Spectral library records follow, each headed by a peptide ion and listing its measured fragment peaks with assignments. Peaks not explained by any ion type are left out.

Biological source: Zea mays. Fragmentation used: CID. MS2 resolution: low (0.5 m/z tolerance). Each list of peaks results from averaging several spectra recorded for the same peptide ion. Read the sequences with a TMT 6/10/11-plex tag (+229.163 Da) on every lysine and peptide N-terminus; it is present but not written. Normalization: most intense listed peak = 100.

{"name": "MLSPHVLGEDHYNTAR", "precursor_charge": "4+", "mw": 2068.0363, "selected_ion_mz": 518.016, "mz": [381.46, 398.40, 438.77, 447.83, 461.28, 462.24, 471.36, 482.81, 531.82, 543.27, 561.36, 562.42, 588.33, 597.36, 624.38, 625.42, 637.86, 654.79, 706.41, 761.50, 795.52], "i": [22, 100, 26, 45, 36, 6, 8, 12, 27, 15, 33, 6, 69, 16, 51, 17, 44, 29, 6, 9, 7], "ann": ["y6²⁺", "b5²⁺", "y7²⁺ or b6-H2O²⁺", "b6²⁺", "y4", "y4+i", "y12³⁺", "b11³⁺", "y9²⁺", "b3-H2O", "b3", "b3+i", "y10²⁺", "b9²⁺", "y5", "y5+i", "y11²⁺", "b10²⁺", "y12²⁺", "y6", "b5"]}
Estimated probability: 99%

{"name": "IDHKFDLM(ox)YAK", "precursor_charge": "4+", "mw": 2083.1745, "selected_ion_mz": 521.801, "mz": [376.32, 443.52, 447.35, 543.07, 546.78, 592.44, 607.84, 664.53, 757.46], "i": [71, 100, 91, 5, 43, 3, 80, 80, 10], "ann": ["y1", "b7³⁺", "y2", "y9³⁺", "b9³⁺", "y3-H2O", "b6²⁺", "b7²⁺", "y4"]}
Estimated probability: 99%